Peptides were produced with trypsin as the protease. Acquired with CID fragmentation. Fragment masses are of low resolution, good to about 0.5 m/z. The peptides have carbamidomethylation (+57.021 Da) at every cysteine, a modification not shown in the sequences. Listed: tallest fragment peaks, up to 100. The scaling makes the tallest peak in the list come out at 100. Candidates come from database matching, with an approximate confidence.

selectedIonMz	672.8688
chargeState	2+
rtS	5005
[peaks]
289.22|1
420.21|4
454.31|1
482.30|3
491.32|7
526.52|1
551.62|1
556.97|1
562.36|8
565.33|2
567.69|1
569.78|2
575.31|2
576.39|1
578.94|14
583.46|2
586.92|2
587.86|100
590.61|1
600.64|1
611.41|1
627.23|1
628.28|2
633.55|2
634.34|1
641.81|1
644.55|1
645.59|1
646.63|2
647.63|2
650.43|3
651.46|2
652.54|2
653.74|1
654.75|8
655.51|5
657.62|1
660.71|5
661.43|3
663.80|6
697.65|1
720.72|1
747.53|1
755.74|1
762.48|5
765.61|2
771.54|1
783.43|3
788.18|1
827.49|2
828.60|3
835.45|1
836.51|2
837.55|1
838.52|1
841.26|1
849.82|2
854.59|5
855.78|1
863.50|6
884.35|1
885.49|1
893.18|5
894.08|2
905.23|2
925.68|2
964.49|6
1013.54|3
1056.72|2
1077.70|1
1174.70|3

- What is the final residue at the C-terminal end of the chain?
  The residue is arginine (R).

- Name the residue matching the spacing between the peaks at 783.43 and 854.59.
  The interval measures 71.16 and matches alanine (A), residue mass 71.04.

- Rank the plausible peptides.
  * GIPLTTSIAAMNR, probability 99%

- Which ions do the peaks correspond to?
  y(3)+ 420.21 | b(5)+ 482.30 | y(4)+ 491.32 | y(5)+ 562.36 | b(6)-H2O+ 565.33 | y(11)-H2O++ 578.94 | y(11)++ 587.86 | b(7)-H2O+ 652.54 | y(7)+ 762.48 | b(8)-H2O+ 765.61 | b(8)+ 783.43 | b(9)-H2O+ 836.51 | b(9)-H2O+ iso1 837.55 | b(9)+ 854.59 | b(9)+ iso1 855.78 | y(8)+ 863.50 | y(9)+ 964.49 | y(11)+ 1174.70

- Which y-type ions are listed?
  y3, y4, y5, y7, y8, y9 and y11.

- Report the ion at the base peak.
  That peak, m/z 587.86, is y(11)++: the last 11 residues (PLTTSIAAMNR), charge 2+.